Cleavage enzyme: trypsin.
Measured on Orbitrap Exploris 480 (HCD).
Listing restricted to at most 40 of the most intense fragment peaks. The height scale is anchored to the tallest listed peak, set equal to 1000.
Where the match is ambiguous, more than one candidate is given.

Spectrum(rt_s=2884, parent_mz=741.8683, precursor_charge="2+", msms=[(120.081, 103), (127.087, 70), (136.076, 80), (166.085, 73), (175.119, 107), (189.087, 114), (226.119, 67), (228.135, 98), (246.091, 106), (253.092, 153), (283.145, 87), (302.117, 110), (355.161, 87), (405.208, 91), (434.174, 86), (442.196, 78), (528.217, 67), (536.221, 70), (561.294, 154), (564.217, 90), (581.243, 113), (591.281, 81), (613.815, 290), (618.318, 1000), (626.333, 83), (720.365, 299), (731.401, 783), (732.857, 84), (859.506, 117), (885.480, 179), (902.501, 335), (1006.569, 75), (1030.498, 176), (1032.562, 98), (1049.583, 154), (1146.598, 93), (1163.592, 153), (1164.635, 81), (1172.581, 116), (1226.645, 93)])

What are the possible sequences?
STMNFK[Carbamyl]IGGVTER
Estimated probability: 0.90
Other candidates: none in contention

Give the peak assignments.
| m/z | ion |
|---|---|
| 120.081 | immonium F |
| 175.119 | y1 |
| 189.087 | b2 |
| 228.135 | int. IGG |
| 246.091 | int. MN |
| 302.117 | b3-18 |
| 405.208 | y3 |
| 434.174 | b4 |
| 561.294 | y5 |
| 564.217 | b5-17 |
| 581.243 | b5 |
| 618.318 | y6 |
| 731.401 | y7 |
| 732.857 | precursor-18(2+) |
| 885.480 | y8-17 |
| 902.501 | y8 |
| 1049.583 | y9 |
| 1146.598 | y10-17 |

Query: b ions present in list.
b2, b4 and b5.

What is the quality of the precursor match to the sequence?
Calculated m/z 741.8721 implies an error of -5.1 ppm.

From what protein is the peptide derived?
Fumarate hydratase, mitochondrial (FH, P07954), residues 75 to 87.

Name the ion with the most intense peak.
The identity of the m/z 618.318 peak is y6: the last 6 residues (GGVTER), charge 1+.